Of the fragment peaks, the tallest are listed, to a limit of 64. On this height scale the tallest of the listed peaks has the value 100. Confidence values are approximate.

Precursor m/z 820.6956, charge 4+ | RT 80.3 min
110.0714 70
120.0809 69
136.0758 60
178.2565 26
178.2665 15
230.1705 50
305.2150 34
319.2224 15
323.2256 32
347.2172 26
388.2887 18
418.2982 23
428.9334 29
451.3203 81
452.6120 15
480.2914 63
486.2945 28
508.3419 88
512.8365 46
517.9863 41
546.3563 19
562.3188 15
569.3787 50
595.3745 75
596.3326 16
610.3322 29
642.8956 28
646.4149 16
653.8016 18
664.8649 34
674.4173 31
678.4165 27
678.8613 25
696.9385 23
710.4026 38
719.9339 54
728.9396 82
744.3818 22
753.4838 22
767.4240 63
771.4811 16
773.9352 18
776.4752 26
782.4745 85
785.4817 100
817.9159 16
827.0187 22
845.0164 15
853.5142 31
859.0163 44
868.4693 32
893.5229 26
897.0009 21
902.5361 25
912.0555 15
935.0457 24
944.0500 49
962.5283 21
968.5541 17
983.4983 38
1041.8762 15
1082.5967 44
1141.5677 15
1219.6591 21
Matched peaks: 451.3203 y(1), 508.3419 y(2), 595.3745 y(3), 710.4026 y(4), 767.4240 y(5), 868.4693 y(6), 983.4983 y(7), 1141.5677 y(9), 512.8365 b(4)^2, 569.3787 b(5)^2, 642.8956 b(6)^2, 678.4165 b(7)^2, 728.9396 b(8)^2, 785.4817 b(9)^2, 859.0163 b(10)^2, 902.5361 b(11)^2, 719.9339 b(8)-H2O^2, 776.4752 b(9)-H2O^2, 893.5229 b(11)-H2O^2, 944.0500 b(12)-H2O^2, 120.0809 imm F, 136.0758 imm Y, 305.2150 intact tag
Candidate: (tmtpro)-SSLK(tmtpro)LM(ox)ATLFSTYASADTGDSGK(tmtpro) - 99%
Mass error: +0.2 ppm; Share of listed intensity explained: 51%; Bond coverage: 16 of 22; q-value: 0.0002; Source protein: Myosin-6 (Myh6, Q02566); Position in protein: 613-635; Observed mass: 3278.753 Da; Stretches of unproven order: S1-K4, T12-A14, S15-A16

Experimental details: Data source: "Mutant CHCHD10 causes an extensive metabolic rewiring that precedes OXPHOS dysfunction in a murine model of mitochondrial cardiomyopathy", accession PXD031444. The material is from Mus musculus. Recorded for this sample: material: heart. Digest: trypsin. Recorded with HCD fragmentation (instrument: Orbitrap Fusion Lumos).